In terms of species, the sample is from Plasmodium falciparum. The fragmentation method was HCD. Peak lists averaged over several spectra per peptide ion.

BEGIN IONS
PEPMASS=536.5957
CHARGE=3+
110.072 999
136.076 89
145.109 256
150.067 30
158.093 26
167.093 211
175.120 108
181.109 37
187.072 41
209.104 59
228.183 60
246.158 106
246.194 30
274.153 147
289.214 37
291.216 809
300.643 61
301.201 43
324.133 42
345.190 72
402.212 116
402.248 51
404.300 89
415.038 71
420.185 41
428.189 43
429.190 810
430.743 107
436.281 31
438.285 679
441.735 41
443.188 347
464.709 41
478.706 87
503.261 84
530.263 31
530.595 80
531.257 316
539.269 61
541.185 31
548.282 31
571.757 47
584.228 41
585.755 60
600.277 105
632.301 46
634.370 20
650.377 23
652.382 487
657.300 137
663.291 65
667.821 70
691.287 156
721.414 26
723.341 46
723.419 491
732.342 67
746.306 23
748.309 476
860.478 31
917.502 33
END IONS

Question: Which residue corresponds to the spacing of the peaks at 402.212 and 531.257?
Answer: Peak-to-peak difference 129.045; matches glutamate (E), residue mass 129.043.

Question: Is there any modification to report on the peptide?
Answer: Yes (an iTRAQ 4-plex tag on the N-terminus, carbamidomethylation on C5 and an iTRAQ 4-plex tag on K12).

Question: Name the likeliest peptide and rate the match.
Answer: [iTRAQ4plex]-EAGEC[Carbamidomethyl]GHADVFK[iTRAQ4plex]
Confidence: 99%

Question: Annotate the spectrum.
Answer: [(110.072, "imm(H)"), (291.216, "y1"), (438.285, "y2"), (723.419, "y5"), (652.382, "y4"), (748.309, "b6"), (443.188, "b7^2"), (531.257, "b4"), (145.109, "tag ion"), (691.287, "b5"), (274.153, "b1"), (402.212, "b3"), (430.743, "y6^2"), (246.158, "a1"), (478.706, "b8^2"), (503.261, "a4"), (530.595, "precursor-H2O^3"), (345.190, "b2"), (667.821, "y11^2"), (663.291, "a5"), (539.269, "y8^2"), (585.755, "b10^2"), (209.104, "int. HA"), (632.301, "y10^2"), (324.133, "int. HAD"), (187.072, "int. GE"), (181.109, "int. HA-CO"), (917.502, "y7"), (530.263, "y8-H2O^2"), (860.478, "y6"), (634.370, "y4-H2O")]

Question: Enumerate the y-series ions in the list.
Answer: y1, y2, y4, y5, y6, y7, y8, y10 and y11.